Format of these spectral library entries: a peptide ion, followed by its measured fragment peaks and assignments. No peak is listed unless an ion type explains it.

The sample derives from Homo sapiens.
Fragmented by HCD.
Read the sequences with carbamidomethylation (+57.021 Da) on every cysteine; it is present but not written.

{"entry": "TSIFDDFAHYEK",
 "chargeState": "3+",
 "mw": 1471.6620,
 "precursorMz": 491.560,
 "peaks": [[110.0720,15,"H immonium"],[120.0818,100,"F immonium"],[129.1030,15,"y1-H2O"],[130.0870,12,"y1-NH3"],[147.1138,20,"y1"],[161.0931,48,"a2"],[173.1297,34,"int. SI-CO"],[189.0883,34,"b2"],[201.1247,5,"int. SI"],[233.1663,35,"int. IF-CO"],[235.1092,23,"int. FD-CO"],[258.1463,6,"y2-H2O"],[261.1619,12,"int. IF"],[263.1043,24,"int. FD"],[276.1565,5,"y2"],[284.1631,14,"b3-H2O"],[301.1312,14,"int. HY"],[372.1687,11,"int. AHY"],[378.1313,28,"int. FDD"],[439.2209,29,"y3"],[471.2007,9,"int. DFAH"],[519.2363,5,"int. FAHY"],[576.2813,30,"y4"],[647.3195,22,"y5"],[794.3893,28,"y6"],[909.4155,33,"y7"],[1024.4402,34,"y8"],[1171.5046,16,"y9"]]}
P(correct): 90%

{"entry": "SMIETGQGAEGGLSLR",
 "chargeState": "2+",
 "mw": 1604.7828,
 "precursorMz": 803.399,
 "peaks": [[173.1287,8,"int. LS-CO"],[175.1194,17,"y1"],[191.0851,44,"a2"],[201.1237,4,"int. LS"],[215.1396,9,"int. IE-CO"],[219.0801,68,"b2"],[243.1341,27,"int. IE"],[287.1381,10,"int. TGQ"],[288.2031,10,"y2"],[332.1629,24,"b3"],[344.1832,5,"int. IET"],[375.2368,16,"y3"],[433.2105,9,"a4"],[461.2082,11,"b4"],[545.3444,4,"y5"],[602.3635,57,"y6"],[685.3596,5,"y14-H2O^2+"],[694.3655,5,"y14^2+"],[731.4080,37,"y7"],[859.4638,100,"y9"],[969.5214,4,"y10-H2O"],[970.4868,8,"y10-NH3"],[987.5216,28,"y10"],[1044.5452,76,"y11"],[1128.5701,4,"y12-NH3"],[1145.5917,78,"y12"],[1256.6273,12,"y13-H2O"],[1274.6393,47,"y13"],[1387.7151,5,"y14"]]}
P(correct): 99%

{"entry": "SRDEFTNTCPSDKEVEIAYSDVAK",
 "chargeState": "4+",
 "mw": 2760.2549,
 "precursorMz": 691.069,
 "peaks": [[102.0554,25,"E immonium"],[120.0810,58,"F immonium"],[129.1025,81,"y1-H2O"],[130.0864,25,"y1-NH3"],[133.0433,42,"C(cam) immonium"],[136.0758,88,"Y immonium"],[147.1130,43,"y1"],[201.1232,25,"y2-NH3"],[216.0982,27,"int. TN"],[218.1502,67,"y2"],[300.1190,26,"int. PSD"],[317.2193,28,"y3"],[359.1661,24,"b3"],[366.1304,24,"int. YSD"],[428.2138,31,"int. PSDK"],[488.2092,43,"b4"],[519.2758,63,"y5"],[557.2570,23,"int. PSDKE"],[635.2744,52,"b5"],[656.3265,27,"int. PSDKEV"],[682.3403,86,"y6"],[718.3136,22,"b6-H2O"],[735.3770,49,"y7-H2O"],[736.3153,50,"b6"],[753.3759,100,"y7"],[848.4604,28,"y8-H2O"],[850.3617,58,"b7"],[866.4611,36,"y8"],[923.4192,22,"a8"],[933.4005,22,"b8-H2O"],[951.4220,29,"b8"],[977.5068,27,"y9-H2O"],[1111.4362,23,"b9"]]}
P(correct): 99%